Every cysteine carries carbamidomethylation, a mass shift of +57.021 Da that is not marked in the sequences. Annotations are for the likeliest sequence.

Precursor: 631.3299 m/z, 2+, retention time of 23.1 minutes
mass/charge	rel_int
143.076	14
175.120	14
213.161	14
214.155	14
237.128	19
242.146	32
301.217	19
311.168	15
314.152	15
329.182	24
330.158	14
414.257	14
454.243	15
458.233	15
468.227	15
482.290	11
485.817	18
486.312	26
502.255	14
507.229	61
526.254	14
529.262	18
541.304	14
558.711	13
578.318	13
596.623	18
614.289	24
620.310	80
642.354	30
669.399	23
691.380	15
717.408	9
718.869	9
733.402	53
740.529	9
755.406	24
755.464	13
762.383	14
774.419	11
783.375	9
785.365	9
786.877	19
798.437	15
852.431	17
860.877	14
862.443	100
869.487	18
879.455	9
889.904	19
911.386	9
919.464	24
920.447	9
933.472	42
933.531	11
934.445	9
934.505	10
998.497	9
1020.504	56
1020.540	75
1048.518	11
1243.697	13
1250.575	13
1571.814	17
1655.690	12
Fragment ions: 175.120 [y1 +R]; 507.229 [y4 +NM(+15.99)A]; 620.310 [y5 +L]; 733.402 [y6 +L]; 862.443 [y7 +E]; 933.472 [y8 +A]; 1020.504 [y9 +S]; 143.076 [b2 +AA]; 242.146 [b3 +V]; 329.182 [b4 +S]; 529.262 [b6 +AE]; 642.354 [b7 +L]; 755.406 [b8 +L]; 869.487 [b9 +N]; 669.399 [y6-CH4SO]; 798.437 [y7-CH4SO]; 458.233 [y8-H2O 2+]; 502.255 [y9-NH3 2+]; 311.168 [b4-H2O]; 852.431 [b9-NH3]; 998.497 [b10-H2O]; 214.155 [a3]
Peptide matches:
1. AAVSAELLNM(+15.99)AR, 99%
Modified residues: oxidation on M10 | Formula: C52H92N16O18S | Calculated monoisotopic mass: 1260.6496 Da | Precursor mass error: -3.5 ppm | Matched intensity: 51% | Cleavages seen: 9 of 11 | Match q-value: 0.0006 | Protein: Uncharacterized protein (X801_07105, A0A1S8WRW1) | Position in protein: 224-235 | Species: Opisthorchis viverrini | Order not fixed by the main ion series: M10-A11

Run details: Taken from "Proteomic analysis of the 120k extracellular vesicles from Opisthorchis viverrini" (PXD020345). The specimen is from Opisthorchis viverrini. The study characterises the proteome of purified 120k extracellular vesicles secreted by adult Opisthorchis viverrini liver flukes. The vesicles were split by sequential extraction into surface peptides released by trypsin shaving, intravesicular cargo proteins and membrane proteins. Cargo and membrane proteins were each run on a gel and cut into five slices. Experimental condition: material: 120k extracellular vesicles from adult worm excretory/secretory products; medium: RPMI 1640 with 1% glucose; extract: intravesicular cargo proteins (sonication release); fraction: gel slice 4. The sample was digested using trypsin. Note that the instrument was TripleTOF 6600.